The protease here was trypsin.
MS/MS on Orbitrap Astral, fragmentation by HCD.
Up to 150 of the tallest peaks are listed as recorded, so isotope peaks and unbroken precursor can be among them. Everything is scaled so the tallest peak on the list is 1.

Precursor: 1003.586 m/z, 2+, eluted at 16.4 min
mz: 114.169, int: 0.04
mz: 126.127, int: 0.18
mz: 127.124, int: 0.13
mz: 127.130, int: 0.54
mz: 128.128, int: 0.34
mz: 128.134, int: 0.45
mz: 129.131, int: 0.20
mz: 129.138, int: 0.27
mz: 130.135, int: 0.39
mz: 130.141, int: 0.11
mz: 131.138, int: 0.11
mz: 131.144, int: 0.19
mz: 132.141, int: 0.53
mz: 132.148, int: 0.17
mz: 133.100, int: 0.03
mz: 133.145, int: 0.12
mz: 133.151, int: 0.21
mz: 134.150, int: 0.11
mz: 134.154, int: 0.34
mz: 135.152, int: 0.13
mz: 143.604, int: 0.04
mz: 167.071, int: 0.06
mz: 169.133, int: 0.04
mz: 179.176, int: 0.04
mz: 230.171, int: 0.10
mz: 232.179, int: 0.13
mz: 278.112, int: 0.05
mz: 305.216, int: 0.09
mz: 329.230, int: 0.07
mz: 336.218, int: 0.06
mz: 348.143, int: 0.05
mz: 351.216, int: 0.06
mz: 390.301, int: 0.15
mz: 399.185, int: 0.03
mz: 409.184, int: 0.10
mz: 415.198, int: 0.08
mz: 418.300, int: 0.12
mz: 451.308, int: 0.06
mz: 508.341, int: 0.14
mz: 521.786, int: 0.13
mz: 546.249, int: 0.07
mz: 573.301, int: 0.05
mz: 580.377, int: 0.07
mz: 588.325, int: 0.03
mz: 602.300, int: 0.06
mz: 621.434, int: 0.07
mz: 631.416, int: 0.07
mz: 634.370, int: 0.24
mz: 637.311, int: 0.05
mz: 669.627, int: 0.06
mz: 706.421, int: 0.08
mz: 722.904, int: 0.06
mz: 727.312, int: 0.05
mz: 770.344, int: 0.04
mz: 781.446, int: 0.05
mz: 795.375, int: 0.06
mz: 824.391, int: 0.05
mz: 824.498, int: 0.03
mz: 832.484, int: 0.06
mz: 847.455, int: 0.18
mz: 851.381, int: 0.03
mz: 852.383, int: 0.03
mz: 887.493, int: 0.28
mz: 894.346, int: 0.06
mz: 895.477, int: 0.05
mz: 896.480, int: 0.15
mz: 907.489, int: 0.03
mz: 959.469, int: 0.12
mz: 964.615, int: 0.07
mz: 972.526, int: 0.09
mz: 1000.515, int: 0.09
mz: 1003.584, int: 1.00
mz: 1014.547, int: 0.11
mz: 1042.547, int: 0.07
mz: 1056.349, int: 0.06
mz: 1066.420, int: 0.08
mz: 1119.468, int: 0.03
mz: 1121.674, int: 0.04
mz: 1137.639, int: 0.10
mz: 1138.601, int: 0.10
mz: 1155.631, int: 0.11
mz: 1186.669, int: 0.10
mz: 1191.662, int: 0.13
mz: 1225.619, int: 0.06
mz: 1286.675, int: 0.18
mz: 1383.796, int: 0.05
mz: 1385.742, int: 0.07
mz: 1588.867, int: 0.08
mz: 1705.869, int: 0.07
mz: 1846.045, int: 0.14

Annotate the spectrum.
508.341 is y2, 964.615 is y6, 1588.867 is y11, 418.300 is b1, 634.370 is b3, 781.446 is b4, 895.477 is b5, 1042.547 is b6, 1155.631 is b7, 1286.675 is b8, 1385.742 is b9, 1138.601 is b7-NH3, 390.301 is a1, 1003.584 is parent(2+), 409.184 is int FNF, 305.216 is tag ion, 126.127 is reporter ion, 127.124 is reporter ion, 127.130 is reporter ion, 128.128 is reporter ion, 128.134 is reporter ion, 129.131 is reporter ion, 129.138 is reporter ion, 130.135 is reporter ion, 130.141 is reporter ion, 131.138 is reporter ion, 131.144 is reporter ion, 132.141 is reporter ion, 132.148 is reporter ion, 133.145 is reporter ion, 133.151 is reporter ion, 134.150 is reporter ion, 134.154 is reporter ion, 135.152 is reporter ion

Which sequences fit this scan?
[+304.2071]-LTDFNFLMVLGK[+304.2071]
Probability: 99%

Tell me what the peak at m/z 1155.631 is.
That's b7 at m/z 1155.631, in other words the first 7 residues (LTDFNFL), charge 1+.

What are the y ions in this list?
y2, y6 and y11.

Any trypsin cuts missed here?
None were missed.

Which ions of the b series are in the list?
b1, b3, b4, b5, b6, b7, b8 and b9.